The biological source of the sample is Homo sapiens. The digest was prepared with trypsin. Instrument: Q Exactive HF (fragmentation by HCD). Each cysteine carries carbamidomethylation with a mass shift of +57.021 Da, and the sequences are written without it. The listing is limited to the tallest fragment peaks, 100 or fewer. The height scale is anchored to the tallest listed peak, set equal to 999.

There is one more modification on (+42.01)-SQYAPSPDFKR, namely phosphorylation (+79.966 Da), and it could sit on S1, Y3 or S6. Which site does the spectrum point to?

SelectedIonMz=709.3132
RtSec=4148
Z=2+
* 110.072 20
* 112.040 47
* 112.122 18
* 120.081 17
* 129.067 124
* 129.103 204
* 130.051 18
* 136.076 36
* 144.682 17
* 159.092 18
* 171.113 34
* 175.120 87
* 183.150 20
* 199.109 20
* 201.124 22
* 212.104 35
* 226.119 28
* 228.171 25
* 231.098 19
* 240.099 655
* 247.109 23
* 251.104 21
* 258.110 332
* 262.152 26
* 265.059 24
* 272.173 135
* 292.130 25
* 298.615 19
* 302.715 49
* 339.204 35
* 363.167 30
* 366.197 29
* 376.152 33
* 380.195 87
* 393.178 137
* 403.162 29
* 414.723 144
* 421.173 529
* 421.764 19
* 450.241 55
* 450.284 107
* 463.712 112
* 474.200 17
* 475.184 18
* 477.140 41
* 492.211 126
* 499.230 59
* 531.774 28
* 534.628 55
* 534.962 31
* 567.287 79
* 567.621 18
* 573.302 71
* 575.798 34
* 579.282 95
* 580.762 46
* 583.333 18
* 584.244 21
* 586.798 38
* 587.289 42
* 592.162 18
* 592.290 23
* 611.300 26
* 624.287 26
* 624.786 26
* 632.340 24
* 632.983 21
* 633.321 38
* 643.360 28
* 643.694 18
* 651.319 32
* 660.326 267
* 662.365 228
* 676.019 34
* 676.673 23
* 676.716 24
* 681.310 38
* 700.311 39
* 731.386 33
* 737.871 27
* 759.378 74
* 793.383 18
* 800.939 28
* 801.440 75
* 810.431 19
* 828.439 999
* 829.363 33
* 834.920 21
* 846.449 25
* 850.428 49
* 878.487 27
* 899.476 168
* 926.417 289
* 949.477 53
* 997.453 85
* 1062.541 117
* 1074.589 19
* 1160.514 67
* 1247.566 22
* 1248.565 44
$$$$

Answer: S6 ((+42.01)-SQYAPS(+79.97)PDFKR). Fits S6, not Y3: b_3 at 421.173, b_4 at 492.211 and y_7 at 926.417. b_2 at 258.110, b_3 at 421.173 and y_7 at 926.417: consistent with S6, not with S1.

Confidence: 0.99
Labelled peaks: 120.081 is immonium F, 130.051 is b_1, 136.076 is immonium Y, 175.120 is y_1, 240.099 is b_2-18, 258.110 is b_2, 265.059 is int. PS(+79.97), 292.130 is int. QY, 363.167 is int. QYA, 366.197 is y_6-98^2+, 393.178 is a_3, 403.162 is b_3-18, 414.723 is y_7-98^2+, 421.173 is b_3, 450.241 is y_8-98^2+, 450.284 is y_3, 463.712 is y_7^2+, 474.200 is b_4-18, 475.184 is b_4-17, 477.140 is int. PS(+79.97)PD, 492.211 is b_4, 499.230 is y_8^2+, 531.774 is y_9-98^2+, 580.762 is y_9^2+, 660.326 is precursor-98^2+, 662.365 is y_5, 700.311 is precursor-18^2+, 731.386 is y_6-98, 828.439 is y_7-98, 829.363 is y_6, 899.476 is y_8-98, 926.417 is y_7, 997.453 is y_8, 1062.541 is y_9-98, 1160.514 is y_9